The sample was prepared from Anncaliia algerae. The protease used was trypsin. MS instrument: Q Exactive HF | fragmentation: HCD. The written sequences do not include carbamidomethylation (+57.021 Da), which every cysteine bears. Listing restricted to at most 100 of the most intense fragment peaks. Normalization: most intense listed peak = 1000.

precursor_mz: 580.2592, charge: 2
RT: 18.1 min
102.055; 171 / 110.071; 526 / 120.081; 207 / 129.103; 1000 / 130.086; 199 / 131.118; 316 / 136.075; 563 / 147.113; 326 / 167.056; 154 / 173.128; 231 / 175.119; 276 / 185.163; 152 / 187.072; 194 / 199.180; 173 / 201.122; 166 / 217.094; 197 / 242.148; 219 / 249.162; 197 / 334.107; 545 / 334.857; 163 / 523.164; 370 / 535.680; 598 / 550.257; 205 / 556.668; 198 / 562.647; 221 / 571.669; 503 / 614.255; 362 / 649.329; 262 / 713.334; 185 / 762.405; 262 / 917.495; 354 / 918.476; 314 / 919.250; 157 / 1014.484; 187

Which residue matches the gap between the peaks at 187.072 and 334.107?
Observed difference: 147.035. Matching residue: methionine (M) with oxidation. Residue mass: 147.035.

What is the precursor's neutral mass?
1158.504 Da [(m/z − 1.00728) × 2].

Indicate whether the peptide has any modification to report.
Yes: oxidation on M3 and oxidation on M7.

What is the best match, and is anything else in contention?
1) DAM(ox)LVYM(ox)ER | high, 99%

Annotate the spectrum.
ion	m/z
immonium Y	136.075
b3	334.107
y4	614.255
y1	175.119
y5-CH4SO	649.329
b2	187.072
y5	713.334
immonium E	102.055

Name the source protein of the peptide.
Sorting nexin/Vps5-like C-terminal domain-containing protein (H312_02974, A0A059EY26), residues 41 to 49.